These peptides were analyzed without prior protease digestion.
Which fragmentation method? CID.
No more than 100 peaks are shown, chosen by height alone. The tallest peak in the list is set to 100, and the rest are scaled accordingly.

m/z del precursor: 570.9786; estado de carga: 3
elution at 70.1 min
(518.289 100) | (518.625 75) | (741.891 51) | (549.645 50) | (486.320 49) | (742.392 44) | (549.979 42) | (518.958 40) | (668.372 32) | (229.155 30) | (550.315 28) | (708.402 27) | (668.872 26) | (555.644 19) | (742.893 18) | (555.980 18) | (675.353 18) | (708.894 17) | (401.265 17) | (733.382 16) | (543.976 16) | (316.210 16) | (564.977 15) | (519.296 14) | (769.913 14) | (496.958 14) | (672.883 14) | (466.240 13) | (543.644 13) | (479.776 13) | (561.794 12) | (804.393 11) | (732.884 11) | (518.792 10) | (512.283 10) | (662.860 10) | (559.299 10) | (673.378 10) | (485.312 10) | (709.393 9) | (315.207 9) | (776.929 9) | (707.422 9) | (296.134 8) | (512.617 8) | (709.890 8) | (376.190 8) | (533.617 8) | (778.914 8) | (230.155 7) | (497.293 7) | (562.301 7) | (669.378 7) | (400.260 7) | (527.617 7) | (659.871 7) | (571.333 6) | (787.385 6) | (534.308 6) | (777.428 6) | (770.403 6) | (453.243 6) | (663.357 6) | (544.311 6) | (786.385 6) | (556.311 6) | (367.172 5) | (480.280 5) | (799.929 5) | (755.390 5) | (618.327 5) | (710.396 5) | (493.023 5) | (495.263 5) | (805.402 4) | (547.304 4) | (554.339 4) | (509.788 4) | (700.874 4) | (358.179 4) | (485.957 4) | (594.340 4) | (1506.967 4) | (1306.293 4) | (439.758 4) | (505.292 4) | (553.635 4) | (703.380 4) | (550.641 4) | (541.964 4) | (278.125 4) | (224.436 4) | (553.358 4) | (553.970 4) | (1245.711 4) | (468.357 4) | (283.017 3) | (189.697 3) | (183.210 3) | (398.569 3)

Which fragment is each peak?
229.155 y2 +PL
376.190 y3 +M(ox)
618.327 y5 +NK
675.353 y6 +G
804.393 y7 +E
559.299 y10(2+) +ISI
672.883 y12(2+) +VK
708.402 y13(2+) +A
776.929 y14(2+) +H
518.289 y14(3+)
296.134 b3 +SAH
367.172 b4 +A
466.240 b5 +V
594.340 b6 +K
707.422 b7 +I
547.304 b11(2+)
668.372 b13(2+) +NK
741.891 b14(2+) +M(ox)
358.179 y3-18
786.385 y7-18
278.125 b3-18
509.788 b10-18(2+)
732.884 b14-18(2+)
733.382 b14-17(2+)
549.645 parent-64(3+)
564.977 parent-18(3+)
518.625 y14(3+) M+1
518.958 y14(3+) M+2
519.296 y14(3+) M+3
549.979 parent-64(3+) M+1
550.315 parent-64(3+) M+2
668.872 b13(2+) M+1
669.378 b13(2+) M+2
742.392 b14(2+) M+1
742.893 b14(2+) M+2
777.428 y14(2+) M+1
805.402 y7 M+1

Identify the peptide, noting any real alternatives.
SAHAVKISIEGNKM(ox)PL [confident, 99%]